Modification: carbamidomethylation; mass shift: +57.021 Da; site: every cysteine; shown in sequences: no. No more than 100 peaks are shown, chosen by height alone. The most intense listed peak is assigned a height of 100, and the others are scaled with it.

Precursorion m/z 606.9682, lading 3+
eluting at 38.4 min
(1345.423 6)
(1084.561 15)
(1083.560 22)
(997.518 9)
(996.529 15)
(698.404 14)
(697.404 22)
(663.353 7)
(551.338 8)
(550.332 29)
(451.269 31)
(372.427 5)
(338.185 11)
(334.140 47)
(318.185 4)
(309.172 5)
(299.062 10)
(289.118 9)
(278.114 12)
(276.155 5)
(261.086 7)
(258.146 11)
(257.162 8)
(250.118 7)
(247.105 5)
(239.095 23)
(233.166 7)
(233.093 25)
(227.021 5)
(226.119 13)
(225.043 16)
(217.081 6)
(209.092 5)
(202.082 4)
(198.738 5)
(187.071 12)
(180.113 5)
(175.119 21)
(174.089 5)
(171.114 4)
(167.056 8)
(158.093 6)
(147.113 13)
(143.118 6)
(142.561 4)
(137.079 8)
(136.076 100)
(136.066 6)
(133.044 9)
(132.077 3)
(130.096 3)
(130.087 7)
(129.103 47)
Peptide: YNSENKSGNQFVLYR - 0.99
Mass error: +7.2 ppm
Intensity explained: 50%
Bonds covered: 9 of 14
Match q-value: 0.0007
Measured neutral mass: 1817.883 Da
Residues the ladder does not order: Y1-N2, S3-E4, N5-K6, G8-Q10
Marked peaks: 136.076 Y immonium, 451.269 y3, 550.332 y4, 1083.560 y9, 697.404 y5, 175.119 y1, 1084.561 y9 13C, 996.529 y8, 698.404 y5 13C, 278.114 b2, 338.185 y2, 137.079 Y immonium 13C, 551.338 y4 13C, 663.353 y11^2+, 261.086 b2-17, 250.118 a2, 217.081 SE internal, 158.093 y1-17, 174.089 NS-28 internal, 202.082 NS internal

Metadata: Sample source (organism): Bos taurus. Sample conditions: material: commercial serum albumin preparation; commercial source: Amersham/GE Healthcare; extract: reduced, carbamidomethylated, trypsin digest. The protease used was trypsin. Acquisition: HCD on Q Exactive.